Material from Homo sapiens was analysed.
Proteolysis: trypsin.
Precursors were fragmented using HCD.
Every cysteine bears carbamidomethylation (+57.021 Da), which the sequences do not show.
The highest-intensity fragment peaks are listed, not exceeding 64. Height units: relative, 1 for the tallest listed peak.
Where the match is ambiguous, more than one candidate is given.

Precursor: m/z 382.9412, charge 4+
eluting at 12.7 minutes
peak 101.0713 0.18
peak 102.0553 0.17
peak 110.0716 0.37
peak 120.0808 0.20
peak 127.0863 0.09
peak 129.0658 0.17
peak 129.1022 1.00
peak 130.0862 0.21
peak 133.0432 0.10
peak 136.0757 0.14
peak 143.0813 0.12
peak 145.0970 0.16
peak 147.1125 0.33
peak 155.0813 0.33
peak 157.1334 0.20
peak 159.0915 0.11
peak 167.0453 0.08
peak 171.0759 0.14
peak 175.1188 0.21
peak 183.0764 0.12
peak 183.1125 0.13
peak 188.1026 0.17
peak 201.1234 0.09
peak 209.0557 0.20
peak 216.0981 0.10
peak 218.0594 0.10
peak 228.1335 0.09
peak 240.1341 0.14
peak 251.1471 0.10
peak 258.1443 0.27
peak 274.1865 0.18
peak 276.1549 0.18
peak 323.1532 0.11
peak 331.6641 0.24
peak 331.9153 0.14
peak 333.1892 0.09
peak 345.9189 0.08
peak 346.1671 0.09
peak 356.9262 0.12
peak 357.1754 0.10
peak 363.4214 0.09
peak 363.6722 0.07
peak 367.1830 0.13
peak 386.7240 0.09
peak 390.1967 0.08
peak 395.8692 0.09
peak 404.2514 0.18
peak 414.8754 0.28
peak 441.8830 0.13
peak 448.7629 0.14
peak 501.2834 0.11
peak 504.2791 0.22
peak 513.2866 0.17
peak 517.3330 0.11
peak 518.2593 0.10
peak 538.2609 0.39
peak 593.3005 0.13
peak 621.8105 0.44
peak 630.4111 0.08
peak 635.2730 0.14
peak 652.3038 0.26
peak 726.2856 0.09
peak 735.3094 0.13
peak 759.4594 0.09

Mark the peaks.
Imm-E 102.0553
Imm-H 110.0716
y(1)-H2O 129.1022
y(1)-NH3 130.0862
Imm-C(cam) 133.0432
y(1) 147.1125
a(2) 188.1026
b(2) 216.0981
y(2)-H2O 258.1443
y(2) 276.1549
y(9)^3 395.8692
y(3) 404.2514
y(10)^3 414.8754
y(7)^2 448.7629
y(8)-H2O^2 504.2791
y(8)^2 513.2866
y(4) 517.3330
y(9)^2 593.3005
y(10)^2 621.8105
y(5) 630.4111
y(6) 759.4594

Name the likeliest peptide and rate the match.
1) NTAGCEHELLKEK (99%)

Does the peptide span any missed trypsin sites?
Number missed: 1, directly after K11.

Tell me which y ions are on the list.
y1, y2, y3, y4, y5, y6, y7, y8, y9 and y10.

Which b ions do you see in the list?
b2.